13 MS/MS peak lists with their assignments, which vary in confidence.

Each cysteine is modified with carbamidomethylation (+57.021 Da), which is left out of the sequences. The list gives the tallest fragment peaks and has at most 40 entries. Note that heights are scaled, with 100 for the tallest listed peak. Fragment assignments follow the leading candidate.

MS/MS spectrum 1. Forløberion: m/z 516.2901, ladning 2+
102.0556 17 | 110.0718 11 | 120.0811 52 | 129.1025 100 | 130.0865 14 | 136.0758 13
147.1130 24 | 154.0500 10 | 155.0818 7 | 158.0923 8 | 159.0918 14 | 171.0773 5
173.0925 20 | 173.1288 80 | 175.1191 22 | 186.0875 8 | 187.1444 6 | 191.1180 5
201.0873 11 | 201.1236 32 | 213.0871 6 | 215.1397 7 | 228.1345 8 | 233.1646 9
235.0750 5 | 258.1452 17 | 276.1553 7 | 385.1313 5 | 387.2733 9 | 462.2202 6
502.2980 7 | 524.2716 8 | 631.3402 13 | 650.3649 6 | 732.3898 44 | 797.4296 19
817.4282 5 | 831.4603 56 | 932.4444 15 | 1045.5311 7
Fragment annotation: 175.1191 y1, 387.2733 y3, 502.2980 y4, 631.3402 y5, 732.3898 y6, 831.4603 y7, 201.1236 b2, 158.0923 y1-NH3, 173.1288 a2, 102.0556 immonium E
Candidate sequences: {"SIVTEDLVR": "98%"}
Modifications: none; Molecular formula: C44H78N12O16; Calculated monoisotopic mass: 1030.5659 Da; From protein: Uncharacterized protein (Tb11.01.5240, Q382H0); Residues: 949-957; Protein's organism: Trypanosoma brucei

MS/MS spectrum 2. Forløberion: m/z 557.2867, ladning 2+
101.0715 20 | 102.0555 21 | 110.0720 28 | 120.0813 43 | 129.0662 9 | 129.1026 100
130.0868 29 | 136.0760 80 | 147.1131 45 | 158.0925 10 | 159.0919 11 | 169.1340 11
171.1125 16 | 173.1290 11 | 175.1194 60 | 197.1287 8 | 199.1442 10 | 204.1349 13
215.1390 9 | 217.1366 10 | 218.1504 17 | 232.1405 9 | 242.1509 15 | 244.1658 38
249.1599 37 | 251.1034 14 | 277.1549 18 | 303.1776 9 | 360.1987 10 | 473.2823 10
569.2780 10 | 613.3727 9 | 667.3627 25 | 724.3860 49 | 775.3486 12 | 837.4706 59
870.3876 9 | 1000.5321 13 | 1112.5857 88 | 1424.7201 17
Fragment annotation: no ion series assigned
Candidate sequences: unidentified

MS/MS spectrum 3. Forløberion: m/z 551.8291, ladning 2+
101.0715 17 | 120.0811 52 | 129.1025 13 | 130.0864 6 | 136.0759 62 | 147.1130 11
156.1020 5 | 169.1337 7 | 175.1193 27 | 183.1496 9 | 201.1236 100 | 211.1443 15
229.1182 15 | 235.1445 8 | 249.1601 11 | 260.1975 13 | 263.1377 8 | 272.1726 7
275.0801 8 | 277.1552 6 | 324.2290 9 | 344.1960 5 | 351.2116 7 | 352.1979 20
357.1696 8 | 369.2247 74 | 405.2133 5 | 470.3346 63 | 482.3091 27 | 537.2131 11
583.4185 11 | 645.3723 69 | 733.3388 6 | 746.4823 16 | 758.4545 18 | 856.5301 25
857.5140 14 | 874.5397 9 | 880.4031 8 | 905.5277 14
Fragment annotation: no ion series assigned
Candidate sequences: no peptide assigned

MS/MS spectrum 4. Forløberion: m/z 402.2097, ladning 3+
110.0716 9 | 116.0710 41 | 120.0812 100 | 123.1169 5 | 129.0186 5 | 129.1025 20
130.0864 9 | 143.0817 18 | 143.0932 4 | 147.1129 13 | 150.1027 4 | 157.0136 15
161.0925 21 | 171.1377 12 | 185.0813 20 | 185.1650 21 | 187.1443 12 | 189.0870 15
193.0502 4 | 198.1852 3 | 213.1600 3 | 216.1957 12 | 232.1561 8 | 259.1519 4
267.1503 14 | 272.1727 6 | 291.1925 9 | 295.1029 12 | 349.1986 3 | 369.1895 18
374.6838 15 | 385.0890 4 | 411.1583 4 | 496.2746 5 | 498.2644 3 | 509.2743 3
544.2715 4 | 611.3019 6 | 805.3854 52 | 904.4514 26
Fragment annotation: no ion series assigned
Candidate sequences: not identified

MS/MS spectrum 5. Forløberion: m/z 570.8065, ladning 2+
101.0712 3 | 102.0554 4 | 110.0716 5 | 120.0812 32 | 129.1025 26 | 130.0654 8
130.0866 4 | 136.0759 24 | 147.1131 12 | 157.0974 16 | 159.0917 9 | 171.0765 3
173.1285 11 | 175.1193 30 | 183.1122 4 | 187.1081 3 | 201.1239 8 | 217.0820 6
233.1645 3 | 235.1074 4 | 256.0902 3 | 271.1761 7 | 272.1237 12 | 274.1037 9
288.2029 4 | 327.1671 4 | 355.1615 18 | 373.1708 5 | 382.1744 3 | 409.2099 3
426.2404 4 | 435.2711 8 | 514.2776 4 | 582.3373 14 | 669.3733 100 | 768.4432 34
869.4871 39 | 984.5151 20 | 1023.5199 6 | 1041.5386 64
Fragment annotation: no ion series assigned
Candidate sequences: not identified

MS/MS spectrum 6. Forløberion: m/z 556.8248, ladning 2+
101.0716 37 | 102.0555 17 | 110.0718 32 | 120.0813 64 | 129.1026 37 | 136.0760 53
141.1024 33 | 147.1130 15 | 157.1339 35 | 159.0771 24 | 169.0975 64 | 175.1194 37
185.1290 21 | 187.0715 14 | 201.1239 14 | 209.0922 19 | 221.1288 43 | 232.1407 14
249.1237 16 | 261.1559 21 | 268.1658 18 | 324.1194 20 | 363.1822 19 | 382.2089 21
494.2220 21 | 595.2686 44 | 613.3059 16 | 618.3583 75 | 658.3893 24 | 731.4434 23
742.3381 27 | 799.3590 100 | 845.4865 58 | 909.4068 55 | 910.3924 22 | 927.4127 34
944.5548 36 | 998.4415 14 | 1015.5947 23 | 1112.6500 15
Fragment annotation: no ion series assigned
Candidate sequences: none found

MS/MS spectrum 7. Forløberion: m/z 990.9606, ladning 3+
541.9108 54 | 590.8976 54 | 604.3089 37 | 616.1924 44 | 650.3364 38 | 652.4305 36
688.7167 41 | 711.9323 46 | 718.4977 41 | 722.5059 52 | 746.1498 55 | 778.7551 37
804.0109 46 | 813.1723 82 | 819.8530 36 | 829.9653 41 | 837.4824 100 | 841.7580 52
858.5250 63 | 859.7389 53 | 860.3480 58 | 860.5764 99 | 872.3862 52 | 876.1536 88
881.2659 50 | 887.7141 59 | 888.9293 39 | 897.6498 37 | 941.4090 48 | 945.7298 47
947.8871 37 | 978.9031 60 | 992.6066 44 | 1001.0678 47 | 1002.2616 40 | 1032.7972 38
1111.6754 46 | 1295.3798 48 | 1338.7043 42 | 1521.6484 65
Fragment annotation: no ion series assigned
Candidate sequences: no confident match

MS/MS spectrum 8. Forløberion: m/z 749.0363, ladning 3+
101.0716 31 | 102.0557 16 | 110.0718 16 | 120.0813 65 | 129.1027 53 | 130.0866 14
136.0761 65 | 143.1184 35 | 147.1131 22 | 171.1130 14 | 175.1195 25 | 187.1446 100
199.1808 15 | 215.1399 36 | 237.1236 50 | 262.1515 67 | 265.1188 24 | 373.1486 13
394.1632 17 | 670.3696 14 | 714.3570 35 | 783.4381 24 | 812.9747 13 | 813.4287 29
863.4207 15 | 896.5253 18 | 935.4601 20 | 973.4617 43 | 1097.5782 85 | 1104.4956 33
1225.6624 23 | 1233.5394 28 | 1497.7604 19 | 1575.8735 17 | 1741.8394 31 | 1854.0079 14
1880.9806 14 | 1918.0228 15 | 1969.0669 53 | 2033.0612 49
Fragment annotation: no ion series assigned
Candidate sequences: unknown

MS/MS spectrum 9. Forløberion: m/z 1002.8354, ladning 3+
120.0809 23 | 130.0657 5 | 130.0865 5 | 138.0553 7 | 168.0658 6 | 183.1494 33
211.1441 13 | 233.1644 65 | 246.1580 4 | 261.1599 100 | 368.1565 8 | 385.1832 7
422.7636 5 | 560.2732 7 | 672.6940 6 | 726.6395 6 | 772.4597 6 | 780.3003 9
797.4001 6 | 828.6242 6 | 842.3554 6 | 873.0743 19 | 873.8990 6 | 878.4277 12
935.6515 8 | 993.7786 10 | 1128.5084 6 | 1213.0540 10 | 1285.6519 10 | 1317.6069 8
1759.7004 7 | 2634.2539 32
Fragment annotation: 261.1599 b2, 130.0865 y1-NH3, 233.1644 a2, 120.0809 immonium F
Candidate sequences: {"IFFCYFWESCNFALRVVVFFLNK": "35%"}

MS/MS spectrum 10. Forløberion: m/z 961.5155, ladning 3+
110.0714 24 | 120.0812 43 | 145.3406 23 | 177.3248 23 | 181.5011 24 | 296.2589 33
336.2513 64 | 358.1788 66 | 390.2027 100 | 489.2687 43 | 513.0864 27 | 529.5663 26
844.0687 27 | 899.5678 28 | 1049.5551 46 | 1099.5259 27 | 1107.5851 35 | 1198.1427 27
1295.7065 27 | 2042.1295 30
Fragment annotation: 1049.5551 y10, 390.2027 b3, 489.2687 b4, 1107.5851 y22-NH3(2+), 120.0812 immonium F
Candidate sequences: {"[Acetyl]-SFLVYAVDGADRLTLLGPPTPEGPNLK": "60%"}

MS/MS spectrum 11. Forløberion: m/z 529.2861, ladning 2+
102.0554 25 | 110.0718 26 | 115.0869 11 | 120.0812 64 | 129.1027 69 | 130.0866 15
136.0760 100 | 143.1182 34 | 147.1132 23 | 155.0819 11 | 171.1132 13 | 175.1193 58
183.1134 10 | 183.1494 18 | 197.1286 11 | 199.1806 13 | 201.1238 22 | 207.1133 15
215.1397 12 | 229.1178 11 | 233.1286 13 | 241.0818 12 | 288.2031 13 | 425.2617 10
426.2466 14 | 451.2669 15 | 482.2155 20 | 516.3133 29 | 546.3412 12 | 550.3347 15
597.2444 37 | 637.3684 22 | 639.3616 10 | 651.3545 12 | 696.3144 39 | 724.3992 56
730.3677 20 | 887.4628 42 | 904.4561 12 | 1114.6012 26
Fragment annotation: 175.1193 y1, 451.2669 y3, 550.3347 y4, 637.3684 y5, 724.3992 y6, 887.4628 y7, 171.1132 b2, 143.1182 a2, 136.0760 immonium Y
Candidate sequences: {"GLYSSVLYR": "95%"}
Modifications: none; Molecular formula: C49H76N12O14; Calculated monoisotopic mass: 1056.5604 Da; From protein: BD-FAE-like domain-containing protein (Tb05.1P6.790, Q57ZP5); Residues: 389-397; Protein's organism: Trypanosoma brucei

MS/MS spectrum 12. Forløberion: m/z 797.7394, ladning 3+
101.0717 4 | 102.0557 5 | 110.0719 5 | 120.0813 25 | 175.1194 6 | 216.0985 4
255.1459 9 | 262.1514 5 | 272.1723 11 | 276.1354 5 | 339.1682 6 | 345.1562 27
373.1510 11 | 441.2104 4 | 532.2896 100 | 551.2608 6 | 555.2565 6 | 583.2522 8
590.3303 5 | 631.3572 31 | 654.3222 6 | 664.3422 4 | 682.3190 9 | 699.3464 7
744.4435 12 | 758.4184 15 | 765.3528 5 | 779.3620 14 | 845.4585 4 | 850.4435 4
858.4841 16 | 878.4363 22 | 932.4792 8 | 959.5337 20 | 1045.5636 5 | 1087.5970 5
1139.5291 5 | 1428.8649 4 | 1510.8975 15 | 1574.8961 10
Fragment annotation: 878.4363 b17(2+), 441.2104 b5-H2O, 102.0557 immonium E, 120.0813 immonium F
Candidate sequences: {"LNGSSTEINANAKATPWENVFK": "50%", "ADDDAFLHVPQFLADLHTLPR": "5%"}

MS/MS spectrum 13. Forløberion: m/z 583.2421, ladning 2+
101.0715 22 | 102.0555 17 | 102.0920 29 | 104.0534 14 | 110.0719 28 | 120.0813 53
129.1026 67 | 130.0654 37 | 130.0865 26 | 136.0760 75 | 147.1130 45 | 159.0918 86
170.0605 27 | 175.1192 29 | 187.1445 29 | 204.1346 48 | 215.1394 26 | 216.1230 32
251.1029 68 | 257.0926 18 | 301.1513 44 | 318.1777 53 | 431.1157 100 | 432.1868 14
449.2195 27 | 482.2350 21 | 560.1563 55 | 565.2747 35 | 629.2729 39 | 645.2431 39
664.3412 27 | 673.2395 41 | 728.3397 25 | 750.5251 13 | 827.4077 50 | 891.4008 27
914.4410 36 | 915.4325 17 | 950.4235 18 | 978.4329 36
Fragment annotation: no ion series assigned
Candidate sequences: unassigned

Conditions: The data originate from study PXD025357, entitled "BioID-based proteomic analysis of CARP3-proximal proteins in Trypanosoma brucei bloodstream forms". Species: Trypanosoma brucei. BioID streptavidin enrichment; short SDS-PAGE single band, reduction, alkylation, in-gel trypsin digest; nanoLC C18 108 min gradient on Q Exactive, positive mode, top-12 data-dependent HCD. Proteins were proteolysed with trypsin. What were the spectra measured on? Q Exactive. Charge deconvolution was applied to those fragments whose charge was readable.